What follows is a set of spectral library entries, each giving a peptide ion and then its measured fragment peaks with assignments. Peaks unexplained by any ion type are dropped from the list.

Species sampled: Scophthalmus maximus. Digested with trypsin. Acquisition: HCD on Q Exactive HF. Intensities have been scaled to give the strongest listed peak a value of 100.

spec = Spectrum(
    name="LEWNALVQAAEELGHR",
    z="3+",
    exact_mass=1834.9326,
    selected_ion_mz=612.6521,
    mz=[159.092, 175.119, 200.140, 215.139, 228.134, 243.134, 299.171, 301.130, 369.200, 372.167, 482.284, 496.750, 497.242, 505.753, 555.289, 614.292, 647.350, 704.367, 710.352, 740.369, 797.411, 811.405, 882.443, 993.474, 1109.572, 1222.651, 1293.692],
    i=[58.9, 13.8, 8.2, 100.0, 11.6, 40.6, 17.8, 13.7, 17.1, 21.6, 12.6, 9.0, 10.6, 9.4, 13.5, 10.4, 18.0, 15.9, 9.6, 29.3, 19.7, 38.0, 54.6, 11.1, 37.2, 11.7, 8.2],
    label=["Imm-W", "y1", "VQ-28 internal", "a2", "VQ internal", "b2", "NAL internal", "WN internal", "y3", "WNA internal", "y4", "y9-18^2+", "y9-17^2+", "y9^2+", "y10^2+", "b5", "y12^2+", "y13^2+", "b6-17", "y6", "y14^2+", "y7", "y8", "y9-17", "y10", "y11", "y12"]
)
Assignment confidence: very high

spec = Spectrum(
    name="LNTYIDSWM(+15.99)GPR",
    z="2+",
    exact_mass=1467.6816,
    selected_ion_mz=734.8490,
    mz=[136.076, 175.119, 211.108, 228.134, 272.171, 311.172, 329.185, 662.310, 685.339, 749.339, 800.368, 864.366, 913.449, 977.456, 1076.523, 1140.509, 1241.562],
    i=[35.8, 24.5, 13.6, 61.6, 76.1, 24.5, 43.4, 14.3, 19.1, 36.4, 34.7, 99.7, 34.8, 100.0, 19.5, 33.4, 40.3],
    label=["Imm-Y", "y1", "b2-17", "b2", "y2", "b3-18", "b3", "y5", "y6-64", "y6", "y7-64", "y7", "y8-64", "y8", "y9-64", "b9", "y10"]
)
Assignment confidence: very high

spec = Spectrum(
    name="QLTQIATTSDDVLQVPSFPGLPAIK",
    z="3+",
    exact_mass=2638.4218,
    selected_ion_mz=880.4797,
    mz=[120.081, 129.102, 147.113, 185.092, 242.150, 341.221, 428.288, 454.233, 471.257, 513.803, 584.340, 638.349, 655.378, 695.445, 1026.598, 1156.554, 1157.562, 1174.553, 1273.627],
    i=[36.8, 12.0, 9.7, 6.6, 13.9, 6.2, 26.0, 6.1, 6.3, 18.5, 13.3, 6.8, 11.9, 30.0, 100.0, 7.7, 7.9, 23.7, 15.7],
    label=["Imm-F", "y1-18", "y1", "PS internal", "b2", "VLQ internal", "y4", "b4-17", "b4", "y10^2+", "b5", "b6-17", "b6", "y7", "y10", "b11-18", "b11-18 isotope", "b11", "b12"]
)
Assignment confidence: very high

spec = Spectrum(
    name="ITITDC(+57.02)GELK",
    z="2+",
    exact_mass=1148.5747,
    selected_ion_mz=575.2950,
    mz=[129.102, 130.087, 147.113, 187.144, 197.128, 215.139, 606.291, 721.318, 822.365, 935.451, 1036.497],
    i=[100.0, 23.0, 53.0, 42.9, 14.3, 34.3, 13.4, 15.7, 48.4, 45.5, 30.4],
    label=["y1-18", "y1-17", "y1", "a2", "b2-18", "b2", "y5", "y6", "y7", "y8", "y9"]
)
Assignment confidence: very high

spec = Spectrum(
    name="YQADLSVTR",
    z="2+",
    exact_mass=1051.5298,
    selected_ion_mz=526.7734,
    mz=[136.076, 175.119, 275.104, 276.167, 292.130, 363.168, 436.235, 462.269, 575.353, 690.378, 761.414, 872.449, 889.471],
    i=[92.7, 15.9, 10.4, 4.0, 31.9, 4.3, 10.1, 14.7, 20.3, 29.2, 100.0, 20.2, 8.3],
    label=["Imm-Y", "y1", "b2-17", "y2", "b2", "b3", "y8-18^2+", "y4", "y5", "y6", "y7", "y8-17", "y8"]
)
Assignment confidence: very high